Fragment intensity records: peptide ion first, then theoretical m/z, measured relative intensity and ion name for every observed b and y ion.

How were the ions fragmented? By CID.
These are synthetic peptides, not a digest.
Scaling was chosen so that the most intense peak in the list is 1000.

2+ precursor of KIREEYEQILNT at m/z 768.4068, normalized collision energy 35
1416.748 1 [b11]
1407.711 20 [y11]
1302.705 178 [b10]
1294.627 21 [y10]
1189.621 334 [b9]
1138.526 5 [y9]
1076.537 161 [b8]
1009.484 8 [y8]
948.479 182 [b7]
880.441 13 [y7]
819.436 75 [b6]
717.378 12 [y6]
708.878 729 [b11++]
704.359 26 [y11++]
656.373 79 [b5]
651.856 1000 [b10++]
647.817 25 [y10++]
595.314 750 [b9++]
588.335 47 [y5]
538.772 140 [b8++]
527.330 23 [b4]
474.743 23 [b7++]
460.277 15 [y4]
410.222 5 [b6++]
398.287 27 [b3]
347.193 26 [y3]
242.186 5 [b2]
234.108 17 [y2]

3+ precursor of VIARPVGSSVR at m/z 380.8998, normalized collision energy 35
867.505 1 [b9]
780.473 1 [b8]
701.394 26 [y7]
693.441 8 [b7]
636.419 14 [b6]
604.341 6 [y6]
537.351 2 [b5]
521.312 799 [y10++]
505.273 80 [y5]
483.790 8 [b10++]
448.251 22 [y4]
440.298 15 [b4]
434.256 5 [b9++]
429.251 93 [y8++]
390.740 21 [b8++]
361.219 28 [y3]
351.201 17 [y7++]
347.224 23 [b7++]
318.713 78 [b6++]
302.674 1 [y6++]
284.197 19 [b3]
274.187 13 [y2]
269.179 10 [b5++]
253.140 6 [y5++]
224.629 10 [y4++]
220.653 9 [b4++]
213.160 1000 [b2]
181.113 3 [y3++]
175.119 14 [y1]
137.597 1 [y2++]

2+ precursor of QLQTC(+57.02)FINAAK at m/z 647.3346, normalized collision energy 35
1165.603 19 [y10]
1147.556 119 [b10]
1076.519 41 [b9]
1052.519 580 [y9]
1005.482 31 [b8]
924.461 1000 [y8]
891.439 75 [b7]
823.413 702 [y7]
778.355 36 [b6]
663.382 675 [y6]
631.287 83 [b5]
583.305 182 [y10++]
526.763 296 [y9++]
516.314 472 [y5]
471.256 109 [b4]
462.734 36 [y8++]
412.210 10 [y7++]
403.230 795 [y4]
370.208 100 [b3]
332.195 1 [y6++]
289.187 144 [y3]
242.150 109 [b2]
218.150 101 [y2]

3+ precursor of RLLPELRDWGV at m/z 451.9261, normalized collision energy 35
971.495 1 [y8]
874.442 4 [y7]
745.399 35 [y6]
632.315 54 [y5]
618.846 1000 [b10++]
609.372 117 [b5]
599.335 8 [y10++]
590.335 363 [b9++]
497.296 48 [b8++]
486.251 39 [y8++]
480.329 4 [b4]
476.214 29 [y4]
439.782 107 [b7++]
437.725 79 [y7++]
383.277 59 [b3]
373.203 43 [y6++]
361.732 30 [b6++]
361.187 14 [y3]
305.190 44 [b5++]
270.192 5 [b2]
240.668 11 [b4++]
192.142 1 [b3++]
175.108 64 [y2]
135.600 1 [b2++]